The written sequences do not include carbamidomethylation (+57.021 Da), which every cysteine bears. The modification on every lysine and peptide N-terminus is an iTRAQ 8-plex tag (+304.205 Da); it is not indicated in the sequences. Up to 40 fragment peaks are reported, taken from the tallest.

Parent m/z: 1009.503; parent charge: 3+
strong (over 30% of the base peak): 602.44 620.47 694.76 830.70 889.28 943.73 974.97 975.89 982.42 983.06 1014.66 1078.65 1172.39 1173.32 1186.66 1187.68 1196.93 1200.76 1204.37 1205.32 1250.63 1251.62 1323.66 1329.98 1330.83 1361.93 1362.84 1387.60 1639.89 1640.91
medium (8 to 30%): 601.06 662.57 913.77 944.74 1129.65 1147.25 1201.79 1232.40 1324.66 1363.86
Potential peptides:
1) TLTPIIQEYFEHGDTNEVAEM(+15.99)LR, probability 0.99
PTMs: oxidation on M21 | Theoretical neutral mass: 3025.5010 Da | Protein: Programmed cell death protein 4 (Pdcd4, Q9JID1) | Protein positions: 167-189 | Order not fixed by the main ion series: T1-T3, P4-I5, Q7-E8, Y9-E11, G13-D14, T15-E17, E20-R23
Fragment annotation:
601.06: b8++
602.44: b3-H2O
620.47: b3
694.76: y12++
830.70: b5
889.28: b12++
913.77: y15++
943.73: b6
944.74: b6 13C
974.97: b14++
1078.65: y9
1147.25: b17++
1196.93: b18++
1200.76: b8
1201.79: b8 13C
1204.37: y20++
1232.40: b19++
1250.63: y11
1251.62: y11 13C
1387.60: y12
1639.89: b11
1640.91: b11 13C

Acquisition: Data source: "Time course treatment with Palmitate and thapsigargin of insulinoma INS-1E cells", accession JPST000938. Sample species: Rattus rattus. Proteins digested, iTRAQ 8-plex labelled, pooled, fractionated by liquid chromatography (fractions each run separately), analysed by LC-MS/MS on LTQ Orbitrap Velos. Conditions of this sample: material: INS-1E insulinoma cells; strain: INS-1E. The peptides result from digestion with trypsin. Instrument used: LTQ Orbitrap Velos. Fragmentation used: CID. MS2 resolution: low (0.5 m/z tolerance).